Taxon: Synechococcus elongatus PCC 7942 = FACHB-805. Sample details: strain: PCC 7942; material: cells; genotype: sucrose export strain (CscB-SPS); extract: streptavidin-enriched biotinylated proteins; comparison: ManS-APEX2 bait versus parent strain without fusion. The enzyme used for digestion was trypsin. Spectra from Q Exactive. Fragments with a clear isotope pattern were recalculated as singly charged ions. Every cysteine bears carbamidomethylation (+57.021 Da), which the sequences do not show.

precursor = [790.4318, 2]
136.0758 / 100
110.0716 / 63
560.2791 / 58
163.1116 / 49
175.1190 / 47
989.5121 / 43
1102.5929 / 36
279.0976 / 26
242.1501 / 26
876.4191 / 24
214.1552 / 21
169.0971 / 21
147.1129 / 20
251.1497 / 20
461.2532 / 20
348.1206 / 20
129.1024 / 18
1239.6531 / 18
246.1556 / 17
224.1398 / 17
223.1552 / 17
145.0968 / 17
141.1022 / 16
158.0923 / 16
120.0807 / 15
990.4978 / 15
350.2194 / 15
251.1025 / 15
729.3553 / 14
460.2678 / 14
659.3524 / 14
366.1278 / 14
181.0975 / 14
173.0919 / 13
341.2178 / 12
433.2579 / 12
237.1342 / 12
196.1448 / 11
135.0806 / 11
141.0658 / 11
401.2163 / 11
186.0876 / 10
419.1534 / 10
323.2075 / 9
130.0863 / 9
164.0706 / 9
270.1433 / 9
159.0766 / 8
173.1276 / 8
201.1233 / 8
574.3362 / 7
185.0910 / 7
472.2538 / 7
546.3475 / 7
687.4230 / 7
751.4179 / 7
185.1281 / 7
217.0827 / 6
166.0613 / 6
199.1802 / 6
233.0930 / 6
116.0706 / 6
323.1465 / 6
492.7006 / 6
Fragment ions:
110.0716,immonium H
120.0807,immonium F
158.0923,y(1)-NH3
175.1190,y(1)
214.1552,a(2)
224.1398,b(2)-H2O
242.1501,b(2)
323.2075,b(3)-H2O
341.2178,b(3)
350.2194,int. LVH
401.2163,y(3)
460.2678,b(4)-H2O
461.2532,b(4)-NH3
472.2538,y(4)
574.3362,b(5)-NH3
687.4230,b(6)-NH3
729.3553,y(6)
876.4191,y(7)
989.5121,y(8)
1102.5929,y(9)
1239.6531,y(10)
Interpretation: QLVHLLFEQAPER (confidence 0.99)
Formula: C72H114N20O20 | Error: -1.8 ppm | Explained intensity: 40% | Protein match: Large ribosomal subunit protein bL17 (rplQ, Q31L31) | Taxon: Synechococcus elongatus